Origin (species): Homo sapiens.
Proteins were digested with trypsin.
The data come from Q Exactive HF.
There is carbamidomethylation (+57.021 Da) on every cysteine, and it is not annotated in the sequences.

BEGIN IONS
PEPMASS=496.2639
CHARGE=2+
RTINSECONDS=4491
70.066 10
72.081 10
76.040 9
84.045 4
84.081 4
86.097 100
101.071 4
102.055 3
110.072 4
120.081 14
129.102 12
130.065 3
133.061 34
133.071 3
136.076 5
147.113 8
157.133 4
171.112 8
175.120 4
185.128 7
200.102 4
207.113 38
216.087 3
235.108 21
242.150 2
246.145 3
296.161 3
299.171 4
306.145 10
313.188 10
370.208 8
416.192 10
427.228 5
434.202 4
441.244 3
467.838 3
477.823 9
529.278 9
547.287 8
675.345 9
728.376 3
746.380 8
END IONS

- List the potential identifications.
  SFAAGIQALGG (very high)

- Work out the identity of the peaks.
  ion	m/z
y1+	76.040
imm(Q-NH3)	84.045
imm(L/I)	86.097
imm(Q)	101.071
imm(F)	120.081
y2+	133.061
internal AL-CO	157.133
internal GI	171.112
internal AL	185.128
internal QA	200.102
a2+	207.113
b2+	235.108
internal IQ	242.150
y3+	246.145
y4-H2O+	299.171
b3+	306.145
internal IQA	313.188
internal AGIQ	370.208
b5-H2O+	416.192
b5+	434.202
b6-H2O+	529.278
b6+	547.287
b7+	675.345
b8-H2O+	728.376
b8+	746.380

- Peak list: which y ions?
  y1, y2 and y3.